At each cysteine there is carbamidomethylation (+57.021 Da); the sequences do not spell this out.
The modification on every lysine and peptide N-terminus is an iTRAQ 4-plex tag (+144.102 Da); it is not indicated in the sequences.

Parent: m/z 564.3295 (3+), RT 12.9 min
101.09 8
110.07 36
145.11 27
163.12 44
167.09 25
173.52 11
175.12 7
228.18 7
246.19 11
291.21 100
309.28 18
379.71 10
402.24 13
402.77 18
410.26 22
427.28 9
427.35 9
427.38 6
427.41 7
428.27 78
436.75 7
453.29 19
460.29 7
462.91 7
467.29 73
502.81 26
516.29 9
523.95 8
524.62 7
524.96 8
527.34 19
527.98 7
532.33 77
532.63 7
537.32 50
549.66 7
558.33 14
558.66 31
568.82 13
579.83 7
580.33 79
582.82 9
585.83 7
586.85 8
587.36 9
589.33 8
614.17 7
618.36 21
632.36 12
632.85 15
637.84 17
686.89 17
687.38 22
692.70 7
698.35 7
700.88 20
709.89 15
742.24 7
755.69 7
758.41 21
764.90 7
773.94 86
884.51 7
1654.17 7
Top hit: KDKEACVHK - 0.99
Formula: C62[13C]12H127N19[15N]4O19S; Theoretical neutral mass: 1689.9683 Da; Mass error: -1.0 ppm; Bond coverage: 8 of 8; Protein match: Serotransferrin (TF, P02787); Position in protein: 610-618; Organism: Homo sapiens; Order taken from the database: none
Marked peaks: y(1) at 291.21; y(7)++ at 580.33; y(2) at 428.27; b(2) at 532.33; b(4)++ at 467.29; immonium H at 110.07; p-NH3+++ at 558.66; tag ion at 145.11; b(5)++ at 502.81; y(2)-H2O at 410.26; y(4) at 687.38; y(5) at 758.41; b(8)++ at 700.88; y(3) at 527.34; b(3)++ at 402.77; y(8)++ at 637.84; p-H2O+++ at 558.33; internal KE at 402.24; b(7)++ at 632.36; y(5)++ at 379.71; b(6)++ at 582.82

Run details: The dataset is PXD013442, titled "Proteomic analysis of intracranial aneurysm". The biological material was derived from Homo sapiens. The sample: material: brain vessel tissue; groups in itraq mix: control and three intracranial aneurysm subgroups (pooled). Digestion enzyme: trypsin. Fragmentation: HCD; instrument: LTQ Orbitrap.